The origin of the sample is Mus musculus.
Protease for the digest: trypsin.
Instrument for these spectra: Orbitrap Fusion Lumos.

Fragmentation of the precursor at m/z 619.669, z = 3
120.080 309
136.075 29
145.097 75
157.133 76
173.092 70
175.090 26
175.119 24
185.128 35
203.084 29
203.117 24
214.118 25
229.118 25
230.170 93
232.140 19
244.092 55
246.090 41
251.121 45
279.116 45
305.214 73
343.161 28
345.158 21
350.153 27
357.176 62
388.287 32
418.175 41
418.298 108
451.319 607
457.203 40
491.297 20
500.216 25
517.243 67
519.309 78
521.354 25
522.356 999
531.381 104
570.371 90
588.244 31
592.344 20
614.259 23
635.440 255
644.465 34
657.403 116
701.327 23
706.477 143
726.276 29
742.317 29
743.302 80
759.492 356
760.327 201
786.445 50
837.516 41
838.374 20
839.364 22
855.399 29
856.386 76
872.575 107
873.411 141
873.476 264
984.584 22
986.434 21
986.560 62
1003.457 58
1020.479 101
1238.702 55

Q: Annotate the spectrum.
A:
451.319 → y1 +K(tmtpro)
522.356 → y2 +A
635.440 → y3 +I
706.477 → y4 +A
837.516 → y5 +M
984.584 → y6 +F
173.092 → b2 +TA
418.175 → b4 +MN
517.243 → b5 +V
760.327 → b7 +NE
873.411 → b8 +I
1020.479 → b9 +F
500.216 → b5-17
614.259 → b6-17
742.317 → b7-18
743.302 → b7-17
855.399 → b8-18
856.386 → b8-17
1003.457 → b9-17
145.097 → a2
157.133 → internal-AI-28
175.090 → internal-AM-28
185.128 → internal-AI
203.084 → internal-AM
214.118 → internal-NV
244.092 → internal-NE
246.090 → internal-MN
251.121 → internal-FM-28
279.116 → internal-FM
343.161 → internal-VNE
345.158 → internal-MNV
350.153 → internal-FMA
357.176 → internal-NEI
457.203 → internal-NVNE
120.080 → immonium F
305.214 → cleaved tag

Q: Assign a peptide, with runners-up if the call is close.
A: TAMNVNEIFMAIAK(tmtpro), probability 99%

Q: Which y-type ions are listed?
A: y1, y2, y3, y4, y5 and y6.

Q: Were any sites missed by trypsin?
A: No, none.

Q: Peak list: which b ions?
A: b2, b4, b5, b7, b8 and b9.

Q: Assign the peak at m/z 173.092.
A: It is b2 at m/z 173.092: the first 2 residues (TA), charge 1+.